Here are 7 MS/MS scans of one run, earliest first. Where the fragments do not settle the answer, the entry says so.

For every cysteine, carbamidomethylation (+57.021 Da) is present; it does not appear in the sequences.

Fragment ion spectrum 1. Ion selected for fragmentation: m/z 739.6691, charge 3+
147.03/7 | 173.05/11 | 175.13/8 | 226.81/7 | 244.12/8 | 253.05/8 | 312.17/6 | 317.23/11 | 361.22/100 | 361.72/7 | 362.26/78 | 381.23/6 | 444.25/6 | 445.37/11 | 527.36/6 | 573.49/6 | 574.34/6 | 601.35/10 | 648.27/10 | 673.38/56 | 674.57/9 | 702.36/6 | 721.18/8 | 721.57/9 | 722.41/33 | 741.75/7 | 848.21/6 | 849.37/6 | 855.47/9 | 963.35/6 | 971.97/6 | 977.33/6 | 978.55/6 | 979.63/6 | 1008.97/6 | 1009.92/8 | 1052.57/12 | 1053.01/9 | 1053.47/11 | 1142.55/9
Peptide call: ISEDETERN[Deamidated]GDDGTHDKGLK
Match probability: 80%
Neutral mass: 2215.985 Da
Labelled peaks: y1 (147.03); y3 (317.23); y4 (445.37); y8 (855.47); y11 (1142.55); y18++ (1008.97); y19++ (1052.57); b18++ (979.63); b3-H2O (312.17); a2 (173.05)

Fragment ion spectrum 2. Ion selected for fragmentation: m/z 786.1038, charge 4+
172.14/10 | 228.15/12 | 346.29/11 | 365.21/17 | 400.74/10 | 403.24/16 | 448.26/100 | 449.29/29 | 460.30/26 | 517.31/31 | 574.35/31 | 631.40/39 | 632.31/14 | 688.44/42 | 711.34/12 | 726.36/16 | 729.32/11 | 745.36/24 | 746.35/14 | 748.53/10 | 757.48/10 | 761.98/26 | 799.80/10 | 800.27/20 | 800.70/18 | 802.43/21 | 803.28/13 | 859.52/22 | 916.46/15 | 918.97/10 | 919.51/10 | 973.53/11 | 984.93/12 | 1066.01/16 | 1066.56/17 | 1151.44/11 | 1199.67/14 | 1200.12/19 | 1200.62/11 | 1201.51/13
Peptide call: RAHT[Phospho]PTPGIYMGRPTHSGGGGGGGGGGGGGGGGGGR
Match probability: 80%
Lower-ranked matches: RAHTPT[Phospho]PGIYMGRPTHSGGGGGGGGGGGGGGGGGGR - 15%
The peaks do not settle the modification site.
Protein match: Transformer-2 protein homolog alpha (Tra2a, E9QP00); Position in protein: 197-232; Organism: Mus musculus; Neutral mass: 3140.386 Da
Labelled peaks for the first candidate: y4 (346.29); y5 (403.24); y6 (460.30); y7 (517.31); y8 (574.35); y9 (631.40); y10 (688.44); y11 (745.36); y12 (802.43); y13 (859.52); y14 (916.46); y15 (973.53); y19 (1201.51); y25++ (918.97); y26++ (984.93); y27++ (1066.01); y29++ (1151.44); b2 (228.15); b3 (365.21); b4-H3PO4 (448.26); b6-H2O (726.36); b8-H3PO4++ (400.74); y27+++ or b13-H3PO4++ (711.34); b4-H3PO4 isotope (449.29); y9 isotope (632.31); y11 isotope (746.35); y12 isotope (803.28)

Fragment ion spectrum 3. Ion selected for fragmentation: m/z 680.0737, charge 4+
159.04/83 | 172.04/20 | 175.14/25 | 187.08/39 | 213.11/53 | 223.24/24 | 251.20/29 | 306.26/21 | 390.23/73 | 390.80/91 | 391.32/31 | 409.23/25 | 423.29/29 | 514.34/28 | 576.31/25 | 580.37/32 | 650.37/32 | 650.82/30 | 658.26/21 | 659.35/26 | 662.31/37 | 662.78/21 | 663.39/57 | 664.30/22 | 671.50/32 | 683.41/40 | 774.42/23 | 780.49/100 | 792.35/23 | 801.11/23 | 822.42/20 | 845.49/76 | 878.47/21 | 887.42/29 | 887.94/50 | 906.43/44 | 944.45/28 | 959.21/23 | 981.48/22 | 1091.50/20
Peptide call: N[Deamidated]NRQPYAVSELAGHQTSAESWGTGR
Match probability: 60%
Lower-ranked matches: NN[Deamidated]RQPYAVSELAGHQTSAESWGTGR - 25%
The peaks do not settle the modification site.
Protein match: Large ribosomal subunit protein uL4 (Rpl4, Q9D8E6); Position in protein: 47-71; Organism: Mus musculus; Neutral mass: 2716.266 Da
Labelled peaks for the first candidate: y1 (175.14); y4 (390.23); y5 (576.31); y6 (663.39); y7 (792.35); y17++ (887.42); b4 (514.34); b5++ (306.26); b6 (774.42); b7 (845.49); b7++ (423.29); b8 (944.45); y17-H2O++ (878.47); b2-NH3 (213.11); imm(W) (159.04); y6 isotope (664.30)

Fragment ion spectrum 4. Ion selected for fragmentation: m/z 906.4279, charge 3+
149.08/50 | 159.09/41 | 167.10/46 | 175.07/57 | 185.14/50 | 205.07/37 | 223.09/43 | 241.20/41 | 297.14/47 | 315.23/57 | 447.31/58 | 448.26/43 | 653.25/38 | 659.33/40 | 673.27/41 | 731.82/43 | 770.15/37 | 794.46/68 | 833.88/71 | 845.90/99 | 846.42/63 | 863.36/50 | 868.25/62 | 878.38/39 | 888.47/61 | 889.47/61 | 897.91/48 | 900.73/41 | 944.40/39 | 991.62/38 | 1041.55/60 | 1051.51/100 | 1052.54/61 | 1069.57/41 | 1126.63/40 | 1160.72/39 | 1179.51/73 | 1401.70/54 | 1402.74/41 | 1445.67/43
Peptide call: NN[Deamidated]RQPYAVSELAGHQTSAESWGTGR
Match probability: 40%
Lower-ranked matches: N[Deamidated]NRQPYAVSELAGHQTSAESWGTGR - 35%; NNRQ[Deamidated]PYAVSELAGHQTSAESWGTGR - 10%
The peaks do not settle the modification site.
Protein match: Large ribosomal subunit protein uL4 (Rpl4, Q9D8E6); Position in protein: 47-71; Organism: Mus musculus; Neutral mass: 2716.262 Da
Labelled peaks for the first candidate: y1 (175.07); y3++ (167.10); y8 (863.36); y10 (1051.51); y11 (1179.51); b8 (944.40); b12++ (673.27); b13 (1401.70); b14++ (770.15); b15++ (833.88); precursor-H2O+++ (900.73); imm(W) (159.09); y10 isotope (1052.54); b13 isotope (1402.74)

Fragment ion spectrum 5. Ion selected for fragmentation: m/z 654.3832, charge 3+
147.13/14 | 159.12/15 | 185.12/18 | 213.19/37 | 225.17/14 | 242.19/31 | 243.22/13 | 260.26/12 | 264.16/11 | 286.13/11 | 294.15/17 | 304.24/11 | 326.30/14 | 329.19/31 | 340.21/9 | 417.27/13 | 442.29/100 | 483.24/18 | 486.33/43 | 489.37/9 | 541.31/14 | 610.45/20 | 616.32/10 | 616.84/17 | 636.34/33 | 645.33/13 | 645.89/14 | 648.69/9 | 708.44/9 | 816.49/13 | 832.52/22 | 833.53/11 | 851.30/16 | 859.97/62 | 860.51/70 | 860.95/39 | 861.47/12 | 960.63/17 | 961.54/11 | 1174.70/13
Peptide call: LKSSELQTIKTELTQIK as its M+1 isotope
Match probability: 99%
Molecular formula: C86H154N22O29; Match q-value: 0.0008; Protein match: RNA-binding protein Raly (Raly, Q64012); Position in protein: 182-198; Organism: Mus musculus; Neutral mass: 1960.128 Da (M+1 peak)
Labelled peaks: y1 (147.13); y2 (260.26); y4 (489.37); y7 (832.52); y8 (960.63); y10 (1174.70); y12++ (708.44); y14++ (816.49); y15++ (859.97); y16+++ (616.32); b2 (242.19); b3 (329.19); b2-NH3 (225.17); b15++ or y15-H2O++ (851.30); y7 isotope (833.53); y8 isotope (961.54)

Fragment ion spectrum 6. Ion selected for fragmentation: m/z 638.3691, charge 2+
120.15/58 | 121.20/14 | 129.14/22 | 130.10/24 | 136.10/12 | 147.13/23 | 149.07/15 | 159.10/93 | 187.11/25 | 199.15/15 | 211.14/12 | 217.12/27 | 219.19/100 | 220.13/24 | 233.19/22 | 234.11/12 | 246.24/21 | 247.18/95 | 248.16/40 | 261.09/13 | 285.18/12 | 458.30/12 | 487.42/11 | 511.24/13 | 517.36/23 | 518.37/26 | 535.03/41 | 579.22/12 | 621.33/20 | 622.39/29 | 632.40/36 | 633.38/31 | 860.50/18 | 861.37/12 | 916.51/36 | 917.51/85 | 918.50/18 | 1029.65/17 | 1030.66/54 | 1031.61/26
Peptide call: VFIGNLN[Deamidated]TAVVK
Match probability: 90%
Molecular formula: C59H98N14O17; Precursor mass error: +0.2 ppm; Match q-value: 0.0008; Protein match: RNA-binding protein Raly (Raly, Q64012); Position in protein: 23-34; Organism: Mus musculus; Neutral mass: 1274.724 Da
Labelled peaks: y1 (147.13); y2 (246.24); y5 (517.36); y6 (632.40); y9 (916.51); y10 (1029.65); b2 (247.18); b8 (860.50); b10 (1030.66); y1-H2O (129.14); y1-NH3 (130.10); a2 (219.19); imm(F) (120.15); b8 isotope (861.37); b10 isotope (1031.61)

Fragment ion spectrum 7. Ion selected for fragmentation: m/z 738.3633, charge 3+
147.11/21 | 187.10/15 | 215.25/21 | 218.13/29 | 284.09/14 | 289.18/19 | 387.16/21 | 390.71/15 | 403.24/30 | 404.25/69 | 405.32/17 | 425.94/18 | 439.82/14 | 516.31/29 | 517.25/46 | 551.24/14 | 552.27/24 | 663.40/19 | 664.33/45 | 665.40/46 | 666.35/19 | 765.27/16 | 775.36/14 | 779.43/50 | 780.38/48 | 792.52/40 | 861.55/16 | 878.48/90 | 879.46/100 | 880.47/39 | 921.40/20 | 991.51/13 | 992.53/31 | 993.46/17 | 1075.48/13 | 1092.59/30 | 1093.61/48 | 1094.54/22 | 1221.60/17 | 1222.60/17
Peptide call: LGEHNIDVLEGGEQFIDAEK
Match probability: 75%
Lower-ranked matches: LGEHNIN[Deamidated]VLEGNEQFVNSAK - 15%
Neutral mass: 2212.068 Da
Labelled peaks for the first candidate: y1 (147.11); y7++ (425.94); y10 (1093.61); y11 (1222.60); y14++ (775.36); b5 (551.24); b6 (664.33); b7 (779.43); b8 (878.48); b8++ (439.82); b9 (991.51); b10-NH3++ or b10-H2O++ (552.27); y10 isotope (1094.54)

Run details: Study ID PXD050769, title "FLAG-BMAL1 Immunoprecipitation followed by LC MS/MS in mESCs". This one is from Mus musculus. Sample details: strain: embryonic stem cells; material: nuclear extract; genotype: FLAG-BMAL1 expressing; treatment: anti-FLAG immunoprecipitation; extract: anti-FLAG pull-down, on-bead tryptic digest. enzyme=trypsin. Precursors were fragmented using HCD; instrument: LTQ Orbitrap. Low-resolution MS/MS; allow 0.5 m/z on fragment masses.